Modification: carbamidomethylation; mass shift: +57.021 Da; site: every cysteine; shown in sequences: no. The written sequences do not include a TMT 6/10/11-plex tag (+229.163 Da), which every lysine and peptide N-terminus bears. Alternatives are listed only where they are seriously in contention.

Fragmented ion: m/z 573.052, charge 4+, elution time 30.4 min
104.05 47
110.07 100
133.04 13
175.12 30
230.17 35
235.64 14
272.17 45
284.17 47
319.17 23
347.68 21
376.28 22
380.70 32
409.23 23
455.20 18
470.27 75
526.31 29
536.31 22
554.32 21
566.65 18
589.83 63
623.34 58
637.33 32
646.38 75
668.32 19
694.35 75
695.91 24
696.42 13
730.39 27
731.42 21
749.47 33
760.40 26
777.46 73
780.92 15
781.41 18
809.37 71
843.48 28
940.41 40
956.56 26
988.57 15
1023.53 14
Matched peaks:
ion	m/z
y5	455.20
b7²⁺	589.83
b8²⁺ +L	646.38
b9²⁺ +V	695.91
immonium H	110.07
immonium C(cam)	133.04
tag ion	230.17
Peptide: KDGGQYALVAACAAGGQGH - 0.90
Modified residues: only the fixed ones | Theoretical neutral mass: 2288.1737 Da | Matched intensity: 23% | Backbone bonds with an ion: 4 of 18 | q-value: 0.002 | Source protein: Trifunctional enzyme subunit beta, mitochondrial (Hadhb, Q60587)

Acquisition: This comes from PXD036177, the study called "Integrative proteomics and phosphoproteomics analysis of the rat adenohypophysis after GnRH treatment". The sample derives from Rattus norvegicus. Sample details: material: adenohypophysis; multiplexed conditions: negative control and GnRH (gonadorelin) treated. Proteins were subjected to digestion with trypsin. Recorded with HCD fragmentation (instrument: Q Exactive HF).